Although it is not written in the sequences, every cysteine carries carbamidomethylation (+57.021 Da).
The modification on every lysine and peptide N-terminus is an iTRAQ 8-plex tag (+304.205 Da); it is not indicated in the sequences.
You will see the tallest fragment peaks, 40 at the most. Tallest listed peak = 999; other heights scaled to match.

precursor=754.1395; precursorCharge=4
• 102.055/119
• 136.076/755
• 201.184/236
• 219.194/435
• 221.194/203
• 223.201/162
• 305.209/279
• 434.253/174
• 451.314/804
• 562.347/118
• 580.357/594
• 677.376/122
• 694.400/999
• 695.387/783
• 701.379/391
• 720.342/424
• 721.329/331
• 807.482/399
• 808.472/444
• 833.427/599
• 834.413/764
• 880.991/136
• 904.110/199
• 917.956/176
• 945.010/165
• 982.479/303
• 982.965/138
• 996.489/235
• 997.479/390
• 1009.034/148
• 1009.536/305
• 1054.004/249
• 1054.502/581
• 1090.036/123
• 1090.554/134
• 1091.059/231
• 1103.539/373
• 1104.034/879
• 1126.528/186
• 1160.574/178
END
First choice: EGN(deam)DLYEEM(ox)KESGVINEK
Probability: 50%
Alternatives: EGNDLYEEM(ox)KESGVIN(deam)EK - 15%; something unlisted - 35%
Same sequence; the site is what is uncertain.
Precursor neutral mass: 3012.529 Da
Fragment matches for the leading candidate:
694.400: y3
1104.034: b14++
451.314: y1
834.413: b5
136.076: immonium Y
580.357: y2
1054.502: b13++
807.482: y4
997.479: b6
721.329: b4
1009.536: y12++ isotope
982.479: b11++
1091.059: y13++ isotope
1126.528: b7
1160.574: b15++
917.956: b10++
434.253: b1
1009.034: y12++
1090.554: y13++
677.376: y3-NH3
102.055: immonium E
562.347: y2-H2O

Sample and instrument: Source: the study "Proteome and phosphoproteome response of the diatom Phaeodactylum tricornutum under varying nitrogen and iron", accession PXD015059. The sample was prepared from Phaeodactylum tricornutum. Sample details: material: cells. Protease: trypsin. Instrument = LTQ Orbitrap Velos.